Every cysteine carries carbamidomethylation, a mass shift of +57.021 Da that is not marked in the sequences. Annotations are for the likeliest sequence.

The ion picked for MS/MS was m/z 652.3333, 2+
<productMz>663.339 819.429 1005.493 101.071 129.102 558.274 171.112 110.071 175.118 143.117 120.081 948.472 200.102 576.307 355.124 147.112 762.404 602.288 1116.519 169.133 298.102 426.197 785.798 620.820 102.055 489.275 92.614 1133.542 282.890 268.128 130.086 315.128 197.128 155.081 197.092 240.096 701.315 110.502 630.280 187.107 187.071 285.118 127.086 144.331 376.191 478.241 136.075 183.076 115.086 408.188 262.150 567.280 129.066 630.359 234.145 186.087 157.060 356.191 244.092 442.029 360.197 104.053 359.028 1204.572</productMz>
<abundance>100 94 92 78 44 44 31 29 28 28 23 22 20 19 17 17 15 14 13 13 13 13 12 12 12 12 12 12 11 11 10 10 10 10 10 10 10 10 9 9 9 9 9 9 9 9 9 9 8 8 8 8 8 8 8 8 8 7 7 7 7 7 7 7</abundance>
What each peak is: y1 +R = 175.12, y2 +S = 262.15, y3 +N = 376.19, y4 +L = 489.28, y5 +S = 576.31, y6 +S = 663.34, y7 +V = 762.40, y8 +G = 819.43, y9 +E = 948.47, y10 +G = 1005.49, y11 +Q = 1133.54, y11++ = 567.28, b2 +VA = 171.11, b4 +QG = 356.19, y11-NH3 = 1116.52, y11-H2O++ = 558.27, a2 = 143.12, QG internal = 186.09, GE internal = 187.07, VS internal = 187.11, AQ internal = 200.10, GEG internal = 244.09, QGE internal = 315.13, immonium Q = 101.07, immonium E = 102.06
Best hit: VAQGEGVSSLNSR
Probability correct: 99%
Could also be: none
PTMs: none | Molecular formula: C52H90N18O21 | Theoretical neutral mass: 1302.6528 Da | Precursor mass error: -0.6 ppm | Intensity explained: 60% | Cleavages seen: 11 of 12 | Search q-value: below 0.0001 | Source protein: ArfGAP with GTPase domain, ankyrin repeat and PH domain 2 (AGAP2, A0A671V330) | Protein positions: 630-642 | Protein's organism: Sparus aurata | Precursor neutral mass: 1302.652 Da

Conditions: The sample under study is from Sparus aurata. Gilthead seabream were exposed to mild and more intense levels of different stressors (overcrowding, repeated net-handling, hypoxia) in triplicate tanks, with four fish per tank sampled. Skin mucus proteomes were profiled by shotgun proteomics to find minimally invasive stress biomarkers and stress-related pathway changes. Experimental condition: material: skin mucus; treatment: hypoxia. The proteins were cleaved with trypsin. Spectra were acquired on Q Exactive.